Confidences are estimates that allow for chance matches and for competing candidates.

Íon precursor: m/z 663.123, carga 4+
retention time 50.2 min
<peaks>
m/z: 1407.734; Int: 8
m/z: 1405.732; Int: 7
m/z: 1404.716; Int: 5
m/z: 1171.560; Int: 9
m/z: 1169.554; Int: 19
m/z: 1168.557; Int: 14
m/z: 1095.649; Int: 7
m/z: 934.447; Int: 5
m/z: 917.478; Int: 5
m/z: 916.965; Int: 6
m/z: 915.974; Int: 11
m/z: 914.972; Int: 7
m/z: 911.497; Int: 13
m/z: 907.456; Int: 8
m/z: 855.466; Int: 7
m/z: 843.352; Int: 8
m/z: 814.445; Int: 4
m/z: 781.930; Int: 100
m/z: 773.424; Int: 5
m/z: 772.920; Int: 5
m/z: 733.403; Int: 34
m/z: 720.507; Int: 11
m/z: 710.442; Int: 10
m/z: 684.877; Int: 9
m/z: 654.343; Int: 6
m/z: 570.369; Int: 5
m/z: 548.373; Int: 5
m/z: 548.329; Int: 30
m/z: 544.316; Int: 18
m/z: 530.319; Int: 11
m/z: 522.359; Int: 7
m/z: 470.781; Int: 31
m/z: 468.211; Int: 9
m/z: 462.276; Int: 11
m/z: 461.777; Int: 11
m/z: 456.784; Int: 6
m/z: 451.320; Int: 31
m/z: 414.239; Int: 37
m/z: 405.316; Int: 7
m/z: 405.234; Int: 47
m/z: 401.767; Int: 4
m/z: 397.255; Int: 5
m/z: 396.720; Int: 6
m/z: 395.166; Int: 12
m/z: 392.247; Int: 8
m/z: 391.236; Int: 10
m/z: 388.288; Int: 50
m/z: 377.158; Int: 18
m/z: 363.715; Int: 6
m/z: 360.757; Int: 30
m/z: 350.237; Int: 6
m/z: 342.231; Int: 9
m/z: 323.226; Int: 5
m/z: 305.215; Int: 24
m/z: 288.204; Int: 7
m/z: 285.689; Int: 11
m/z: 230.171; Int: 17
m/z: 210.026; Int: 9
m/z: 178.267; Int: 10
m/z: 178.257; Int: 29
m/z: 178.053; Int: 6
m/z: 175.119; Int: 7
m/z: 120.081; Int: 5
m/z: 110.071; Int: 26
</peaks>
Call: EQHK(tmtpro)LFPPSADYPDLRK(tmtpro) [high]
Modified residues: a TMTpro tag on K4 and a TMTpro tag on K17
Molecular formula: C109[13C]14H191N27[15N]4O33
Calculated mass: 2648.4572 Da
Matched intensity: 57%
Bond coverage: 8 of 16
Protein match: Creatine kinase S-type, mitochondrial (Ckmt2, Q6P8J7)
Species: Mus musculus
Fragment assignments: 451.320: y1; 720.507: y3; 360.757: y3++; 1095.649: y6; 548.329: y6++; 733.403: y10++; 781.930: y11++; 855.466: y12++; 395.166: b3; 414.239: b4++; 470.781: b5++; 544.316: b6++; 772.920: y11-H2O++; 773.424: y11-NH3++; 377.158: b3-H2O; 405.234: b4-H2O++; 461.777: b5-H2O++; 468.211: PPSAD internal; 570.369: HK(tmtpro) internal; 110.071: H immonium; 120.081: F immonium; 305.215: whole tag; 462.276: b5-H2O++ iso1

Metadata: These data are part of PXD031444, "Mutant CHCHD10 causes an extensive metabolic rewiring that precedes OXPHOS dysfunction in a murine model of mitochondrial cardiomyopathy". The sample derives from Mus musculus. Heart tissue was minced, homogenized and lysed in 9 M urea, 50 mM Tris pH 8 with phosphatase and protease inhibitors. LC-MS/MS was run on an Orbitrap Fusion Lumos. The sample: material: heart. The proteins had been digested by trypsin. Instrument: Orbitrap Fusion Lumos; fragmentation: HCD.